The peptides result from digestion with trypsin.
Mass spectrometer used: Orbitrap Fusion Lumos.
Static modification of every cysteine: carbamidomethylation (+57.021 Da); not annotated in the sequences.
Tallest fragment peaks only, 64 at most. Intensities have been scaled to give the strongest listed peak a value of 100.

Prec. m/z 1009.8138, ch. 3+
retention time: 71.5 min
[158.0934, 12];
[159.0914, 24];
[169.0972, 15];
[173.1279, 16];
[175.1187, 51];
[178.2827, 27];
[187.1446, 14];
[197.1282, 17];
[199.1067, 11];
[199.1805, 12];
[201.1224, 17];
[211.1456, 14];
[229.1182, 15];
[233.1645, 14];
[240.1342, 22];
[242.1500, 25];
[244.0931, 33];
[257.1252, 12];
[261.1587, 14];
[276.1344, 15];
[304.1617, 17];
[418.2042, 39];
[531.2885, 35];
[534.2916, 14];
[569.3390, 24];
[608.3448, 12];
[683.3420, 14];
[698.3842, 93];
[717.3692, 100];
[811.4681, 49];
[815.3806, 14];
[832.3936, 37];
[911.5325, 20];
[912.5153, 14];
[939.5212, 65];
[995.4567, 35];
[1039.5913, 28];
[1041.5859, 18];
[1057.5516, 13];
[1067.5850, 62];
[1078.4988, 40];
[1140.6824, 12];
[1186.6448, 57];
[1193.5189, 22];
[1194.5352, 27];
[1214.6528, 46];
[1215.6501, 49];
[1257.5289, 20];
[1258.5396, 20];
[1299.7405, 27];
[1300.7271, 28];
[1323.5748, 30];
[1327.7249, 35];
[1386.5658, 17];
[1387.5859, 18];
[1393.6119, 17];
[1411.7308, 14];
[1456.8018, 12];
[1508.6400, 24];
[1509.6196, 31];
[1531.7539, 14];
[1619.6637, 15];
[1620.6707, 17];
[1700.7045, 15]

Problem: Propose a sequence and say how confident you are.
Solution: LRDALELQQFIQDSEDMYDWLNER
Match confidence: secure, 99%

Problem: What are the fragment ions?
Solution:
717.37 → y5
698.38 → b6
939.52 → b8
1067.59 → b9
175.12 → y1
811.47 → b7
1215.65 → b10 M+1
1214.65 → b10
418.20 → y3
832.39 → y6
1327.72 → b11
995.46 → y7
531.29 → y4
244.09 → internal QD
1039.59 → a9
1299.74 → a11
242.15 → internal LQ
159.09 → immonium W
569.34 → b5
911.53 → a8
304.16 → y2
276.13 → internal QF
534.29 → b9²⁺
233.16 → internal FI-CO
261.16 → internal FI
158.09 → y1-NH3
257.13 → internal QQ

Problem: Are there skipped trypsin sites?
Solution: 1 (after R2).

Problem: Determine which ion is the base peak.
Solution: The peak at m/z 717.3692 is the ion y5, which here means the last 5 residues (WLNER), charge 1+.